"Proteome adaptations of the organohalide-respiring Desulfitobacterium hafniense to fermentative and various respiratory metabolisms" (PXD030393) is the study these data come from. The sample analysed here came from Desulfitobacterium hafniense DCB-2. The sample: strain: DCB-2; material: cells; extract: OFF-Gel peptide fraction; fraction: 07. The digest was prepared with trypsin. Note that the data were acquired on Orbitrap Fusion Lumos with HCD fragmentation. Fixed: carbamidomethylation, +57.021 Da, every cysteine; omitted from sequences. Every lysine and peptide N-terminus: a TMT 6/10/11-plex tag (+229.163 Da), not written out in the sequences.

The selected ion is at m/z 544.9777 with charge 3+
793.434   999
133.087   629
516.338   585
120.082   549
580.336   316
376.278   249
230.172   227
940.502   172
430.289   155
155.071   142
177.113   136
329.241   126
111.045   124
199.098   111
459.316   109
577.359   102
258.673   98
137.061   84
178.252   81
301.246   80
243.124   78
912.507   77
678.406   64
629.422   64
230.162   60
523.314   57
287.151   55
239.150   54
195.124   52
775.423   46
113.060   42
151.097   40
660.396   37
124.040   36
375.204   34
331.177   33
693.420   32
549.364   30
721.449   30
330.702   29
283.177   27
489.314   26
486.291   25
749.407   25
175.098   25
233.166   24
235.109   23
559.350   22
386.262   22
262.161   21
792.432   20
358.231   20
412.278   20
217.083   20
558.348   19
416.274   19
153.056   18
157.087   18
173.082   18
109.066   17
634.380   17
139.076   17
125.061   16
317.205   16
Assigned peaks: 376.278 (y1 +K); 523.314 (y2 +M(+15.99)); 262.161 (y2++); 580.336 (y3 +G); 693.420 (y4 +L); 329.241 (b1 +V); 430.289 (b2 +T); 577.359 (b3 +F); 678.406 (b4 +T); 793.434 (b5 +D); 940.502 (b6 +F); 459.316 (y2-CH4SO); 230.162 (y2-CH4SO++); 516.338 (y3-CH4SO); 629.422 (y4-CH4SO); 412.278 (b2-H2O); 559.350 (b3-H2O); 660.396 (b4-H2O); 775.423 (b5-H2O); 301.246 (a1); 549.364 (a3); 912.507 (a6); 217.083 (internal-TD); 120.082 (imm. F); 230.172 (tag ion)
Candidates:
  VTFTDFLGM(+15.99)K: confident, 99%
Theoretical neutral mass: 1631.8999 Da
Precursor error: +7.0 ppm
Share of listed intensity explained: 65%
Bond coverage: 9 of 9
Source protein: Cell division protein (Dhaf_2994, B8FYU4)
Location: 270-279
Species: Desulfitobacterium hafniense